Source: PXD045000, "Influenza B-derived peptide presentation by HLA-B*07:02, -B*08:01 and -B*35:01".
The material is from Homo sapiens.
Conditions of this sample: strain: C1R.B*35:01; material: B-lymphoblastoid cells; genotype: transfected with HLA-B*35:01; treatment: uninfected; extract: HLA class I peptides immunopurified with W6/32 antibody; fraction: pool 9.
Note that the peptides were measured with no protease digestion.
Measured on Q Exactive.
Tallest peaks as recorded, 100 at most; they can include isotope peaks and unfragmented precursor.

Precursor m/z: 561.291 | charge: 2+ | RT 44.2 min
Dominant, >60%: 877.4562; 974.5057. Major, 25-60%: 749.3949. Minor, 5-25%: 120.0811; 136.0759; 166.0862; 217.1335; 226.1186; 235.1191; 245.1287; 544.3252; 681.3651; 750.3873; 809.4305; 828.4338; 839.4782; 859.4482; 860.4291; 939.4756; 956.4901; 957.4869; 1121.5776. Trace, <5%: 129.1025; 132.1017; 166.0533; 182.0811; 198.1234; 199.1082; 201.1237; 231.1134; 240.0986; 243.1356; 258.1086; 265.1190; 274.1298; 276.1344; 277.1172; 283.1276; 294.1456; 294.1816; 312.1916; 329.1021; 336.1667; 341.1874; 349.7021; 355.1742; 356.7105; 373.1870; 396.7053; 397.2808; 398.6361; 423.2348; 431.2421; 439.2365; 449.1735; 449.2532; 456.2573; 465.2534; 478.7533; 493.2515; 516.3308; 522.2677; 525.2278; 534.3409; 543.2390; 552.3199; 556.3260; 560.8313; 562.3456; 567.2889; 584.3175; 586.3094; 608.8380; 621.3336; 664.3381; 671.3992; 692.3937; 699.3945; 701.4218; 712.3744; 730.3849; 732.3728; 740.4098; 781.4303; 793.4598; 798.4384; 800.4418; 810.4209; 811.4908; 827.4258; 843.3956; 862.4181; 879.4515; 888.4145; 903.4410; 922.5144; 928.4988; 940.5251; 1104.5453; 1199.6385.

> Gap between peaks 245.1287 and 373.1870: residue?
Delta = 128.0583; match: glutamine (Q) (residue mass 128.0586).

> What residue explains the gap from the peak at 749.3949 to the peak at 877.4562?
Gap 128.0613: glutamine (Q), residue mass 128.0586.

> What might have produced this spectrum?
FPQGRLEQF
Conf.: firm, 99%

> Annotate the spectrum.
F immonium 120.0811
y1 166.0862
internal PQ-28 198.1234
a2 217.1335
internal PQ 226.1186
internal EQ-18 240.0986
internal LE 243.1356
b2 245.1287
internal EQ 258.1086
y2-18 276.1344
y2-17 277.1172
y2 294.1456
b3-18 355.1742
b3 373.1870
internal GRLE 456.2573
b8^2+ 478.7533
b5 586.3094
a6 671.3992
internal PQGRLE 681.3651
b6 699.3945
y6-17 732.3728
y6 749.3949
a7 800.4418
b7-18 810.4209
b7 828.4338
y7-18 859.4482
y7-17 860.4291
y7 877.4562
a8 928.4988
b8-17 939.4756
b8 956.4901
y8-17 957.4869
y8 974.5057
prec 1121.5776

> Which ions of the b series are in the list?
b2, b3, b5, b6, b7 and b8.

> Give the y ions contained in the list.
y1, y2, y6, y7 and y8.